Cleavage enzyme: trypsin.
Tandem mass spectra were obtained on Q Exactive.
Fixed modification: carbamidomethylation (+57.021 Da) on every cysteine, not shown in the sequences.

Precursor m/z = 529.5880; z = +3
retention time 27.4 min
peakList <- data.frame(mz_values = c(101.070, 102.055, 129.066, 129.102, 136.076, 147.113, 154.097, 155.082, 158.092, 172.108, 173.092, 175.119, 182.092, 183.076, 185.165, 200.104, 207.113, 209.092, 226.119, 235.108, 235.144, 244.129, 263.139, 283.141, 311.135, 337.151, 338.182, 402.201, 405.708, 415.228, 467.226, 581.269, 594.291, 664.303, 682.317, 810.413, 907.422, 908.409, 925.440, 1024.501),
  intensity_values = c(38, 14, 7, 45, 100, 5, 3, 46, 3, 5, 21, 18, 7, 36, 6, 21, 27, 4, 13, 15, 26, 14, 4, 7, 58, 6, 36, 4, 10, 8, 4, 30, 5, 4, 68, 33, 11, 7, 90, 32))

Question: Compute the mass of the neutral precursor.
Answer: Mass (neutral) 1585.742 Da, computed as (m/z − 1.00728) × 3.

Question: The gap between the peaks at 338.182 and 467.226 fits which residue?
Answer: Spacing 129.044 -> glutamate (E), residue mass 129.043.

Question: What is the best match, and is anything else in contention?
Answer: EAQAYVDKTNEYR (confidence 99%)

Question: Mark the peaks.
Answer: 175.119 y1 +R | 338.182 y2 +Y | 467.226 y3 +E | 581.269 y4 +N | 682.317 y5 +T | 810.413 y6 +K | 405.708 y6²⁺ | 925.440 y7 +D | 1024.501 y8 +V | 594.291 y9²⁺ +Y | 158.092 y1-NH3 | 664.303 y5-H2O | 907.422 y7-H2O | 908.409 y7-NH3 | 183.076 b2-H2O | 311.135 b3-H2O | 102.055 a1 | 173.092 a2 | 172.108 AQ-CO internal | 200.104 AQ internal | 207.113 AY-CO internal | 235.108 AY internal | 235.144 YV-CO internal | 244.129 DK internal | 263.139 YV internal | 101.070 immonium Q | 136.076 immonium Y

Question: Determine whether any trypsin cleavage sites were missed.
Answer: The number of missed sites is 1: after K8.